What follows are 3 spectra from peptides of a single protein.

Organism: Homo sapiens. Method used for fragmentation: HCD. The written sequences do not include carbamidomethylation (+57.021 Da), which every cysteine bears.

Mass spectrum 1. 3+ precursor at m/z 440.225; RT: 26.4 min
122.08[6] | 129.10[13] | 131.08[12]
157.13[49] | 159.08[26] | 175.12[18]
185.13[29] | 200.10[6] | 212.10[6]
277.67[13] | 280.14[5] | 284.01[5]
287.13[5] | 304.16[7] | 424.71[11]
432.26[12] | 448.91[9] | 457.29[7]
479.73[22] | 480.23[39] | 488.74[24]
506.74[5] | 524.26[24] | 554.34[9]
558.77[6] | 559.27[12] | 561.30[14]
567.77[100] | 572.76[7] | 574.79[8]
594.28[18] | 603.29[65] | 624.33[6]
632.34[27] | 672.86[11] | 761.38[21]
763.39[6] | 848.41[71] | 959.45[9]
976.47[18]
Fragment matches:
175.12: y1
304.16: y2
432.26: y3
561.30: y4
632.34: y5
761.38: y6
848.41: y7
424.71: y7^2
976.47: y8
488.74: y8^2
524.26: y9^2
567.77: y10^2
603.29: y11^2
185.13: b2
287.13: y2-NH3
959.45: y8-NH3
479.73: y8-H2O^2
480.23: y8-NH3^2
558.77: y10-H2O^2
594.28: y11-H2O^2
157.13: a2
131.08: internal AS-CO
159.08: internal AS
200.10: internal AQ
Candidates, best first:
1) LASAQSEAEKER | 0.99

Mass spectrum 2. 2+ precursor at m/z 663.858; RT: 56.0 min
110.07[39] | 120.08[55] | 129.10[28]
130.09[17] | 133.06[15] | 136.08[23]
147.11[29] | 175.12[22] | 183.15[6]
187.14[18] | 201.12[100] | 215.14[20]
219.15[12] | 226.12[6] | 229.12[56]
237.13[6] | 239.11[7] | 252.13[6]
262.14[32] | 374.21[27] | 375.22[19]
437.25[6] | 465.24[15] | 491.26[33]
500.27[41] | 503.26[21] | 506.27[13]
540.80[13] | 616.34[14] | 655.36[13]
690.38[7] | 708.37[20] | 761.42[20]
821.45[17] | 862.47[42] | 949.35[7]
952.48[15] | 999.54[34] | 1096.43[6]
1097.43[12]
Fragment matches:
147.11: y1
262.14: y2
375.22: y3
506.27: y4
690.38: y6
761.42: y7
862.47: y8
999.54: y9
500.27: y9^2
229.12: b2
465.24: b4
708.37: b7
821.45: b8
129.10: y1-H2O
130.09: y1-NH3
491.26: y9-H2O^2
540.80: y10-H2O^2
201.12: a2
437.25: a4
237.13: internal VH
239.11: internal HT
110.07: H immonium
Candidates, best first:
1) DLVHTAALMLDK | 0.99

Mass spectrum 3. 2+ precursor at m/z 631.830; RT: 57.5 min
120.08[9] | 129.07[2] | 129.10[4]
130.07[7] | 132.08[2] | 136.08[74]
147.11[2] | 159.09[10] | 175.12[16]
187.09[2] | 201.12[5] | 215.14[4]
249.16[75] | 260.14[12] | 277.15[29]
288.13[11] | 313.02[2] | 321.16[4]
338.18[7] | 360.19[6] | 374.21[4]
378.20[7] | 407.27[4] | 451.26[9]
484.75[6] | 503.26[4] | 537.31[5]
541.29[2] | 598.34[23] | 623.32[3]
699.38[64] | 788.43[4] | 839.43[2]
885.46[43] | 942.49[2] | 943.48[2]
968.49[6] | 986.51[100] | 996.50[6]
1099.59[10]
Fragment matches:
175.12: y1
338.18: y2
451.26: y3
598.34: y4
699.38: y5
885.46: y6
986.51: y7
1099.59: y8
277.15: b2
378.20: b3
321.16: y2-NH3
968.49: y7-H2O
484.75: y7-H2O^2
541.29: y8-H2O^2
360.19: b3-H2O
249.16: a2
623.32: parent-NH3^2
215.14: internal LT
260.14: internal TW-CO
288.13: internal TW
120.08: F immonium
136.08: Y immonium
159.09: W immonium
Candidates, best first:
1) YLTWTFLYR | 0.99

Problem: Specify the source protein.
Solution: U5 small nuclear ribonucleoprotein 200 kDa helicase (SNRNP200, O75643).